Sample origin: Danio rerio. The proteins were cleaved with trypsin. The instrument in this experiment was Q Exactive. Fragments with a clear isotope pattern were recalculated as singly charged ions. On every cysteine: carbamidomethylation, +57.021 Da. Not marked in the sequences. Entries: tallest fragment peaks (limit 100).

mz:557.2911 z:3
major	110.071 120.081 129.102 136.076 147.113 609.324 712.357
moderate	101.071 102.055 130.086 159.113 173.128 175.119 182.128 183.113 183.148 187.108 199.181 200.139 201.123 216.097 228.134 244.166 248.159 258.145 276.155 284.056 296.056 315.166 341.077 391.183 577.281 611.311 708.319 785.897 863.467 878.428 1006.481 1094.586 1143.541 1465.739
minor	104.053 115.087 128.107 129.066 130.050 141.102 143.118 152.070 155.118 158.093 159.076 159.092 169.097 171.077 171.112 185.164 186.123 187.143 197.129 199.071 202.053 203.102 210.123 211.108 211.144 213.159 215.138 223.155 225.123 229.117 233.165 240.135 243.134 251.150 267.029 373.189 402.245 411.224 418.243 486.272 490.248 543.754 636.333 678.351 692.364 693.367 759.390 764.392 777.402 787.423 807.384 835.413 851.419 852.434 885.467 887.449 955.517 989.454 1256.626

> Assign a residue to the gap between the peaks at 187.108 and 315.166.
For a gap of 128.058, the match is glutamine (Q), with residue mass 128.059.

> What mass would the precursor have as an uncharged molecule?
With 1.00728 as the proton mass, (m/z − 1.00728) × 3 = 1668.851 Da.

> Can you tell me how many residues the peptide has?
15 residues in total.

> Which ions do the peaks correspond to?
immonium Q = 101.071 | immonium E = 102.055 | immonium M = 104.053 | immonium H = 110.071 | y1-H2O = 129.102 | y1-NH3 = 130.086 | y1 = 147.113 | a2 = 159.113 | b2-H2O = 169.097 | b2 = 187.108 | y2-H2O = 258.145 | y2 = 276.155 | b3 = 315.166 | y3 = 391.183 | y4 = 490.248 | y5 = 577.281 | y12++ = 678.351 | y6 = 708.319 | y14++ = 785.897 | y7 = 807.384 | b8 = 863.467 | y8 = 878.428 | y9-NH3 = 989.454 | y9 = 1006.481 | y10 = 1143.541 | y11 = 1256.626 | y13-H2O = 1465.739

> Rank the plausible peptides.
VSQVLHQAVMSVDEK - very high

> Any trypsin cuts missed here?
No site was missed.

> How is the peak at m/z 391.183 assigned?
mz=391.183; ion=y3; description=the last 3 residues (DEK), charge 1+

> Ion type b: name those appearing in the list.
b2, b3 and b8.

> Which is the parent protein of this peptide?
Alpha-1-antitrypsin precursor (serpina1, Q5SPJ4), residues 365 to 379.